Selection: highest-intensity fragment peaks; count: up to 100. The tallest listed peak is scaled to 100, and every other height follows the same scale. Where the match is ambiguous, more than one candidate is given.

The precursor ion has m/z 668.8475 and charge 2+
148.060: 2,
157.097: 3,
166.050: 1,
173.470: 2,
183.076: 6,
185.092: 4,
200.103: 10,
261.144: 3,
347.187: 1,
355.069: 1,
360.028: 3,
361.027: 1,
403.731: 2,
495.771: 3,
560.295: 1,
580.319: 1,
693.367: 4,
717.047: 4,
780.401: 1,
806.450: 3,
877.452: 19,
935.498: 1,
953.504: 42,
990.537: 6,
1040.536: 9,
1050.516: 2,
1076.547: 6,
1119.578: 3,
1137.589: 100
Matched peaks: {"y1": 148.060, "y2": 261.144, "y9": 953.504, "y10": 1040.536, "y11": 1137.589, "b2": 200.103, "b11": 1076.547, "y9-H2O": 935.498, "y11-H2O": 1119.578, "y11-H2O 2+": 560.295, "b2-NH3": 183.076, "int. PS-CO": 157.097, "int. PS": 185.092, "int. PSPARA": 580.319}
Match: AQPSPARAPAELE
Confidence in the match: 90%
Lower-ranked matches: -
Modifications: none | Formula: C57H93N17O20 | Error: +1.6 ppm | Protein match: Phorbol-12-myristate-13-acetate-induced protein 1 (PMAIP1, Q13794) | Measured neutral mass: 1335.680 Da

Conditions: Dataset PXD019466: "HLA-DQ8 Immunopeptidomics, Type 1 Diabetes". Derived from Homo sapiens. Peptides presented by HLA-DQ8 were immunopurified from one EBV-transformed B lymphoblastoid cell line to identify linear, spliced and modified peptides. The design is a single sample split into HPLC fractions, with no comparison between conditions. Cells lysed, HLA-DQ purified with anti-DQ antibody (SPV-L3), peptides eluted with acetic acid, RP-HPLC fractionated, concatenated fractions analysed by nanoLC on Orbitrap Fusion, data-dependent acquisition. Conditions of this sample: material: B lymphoblastoid cells (EBV-transformed), HLA-DQ8 immunopurified peptides; extract: anti-HLA-DQ immunoaffinity, acid elution. No protease was added before measurement. Data acquired on Orbitrap Fusion.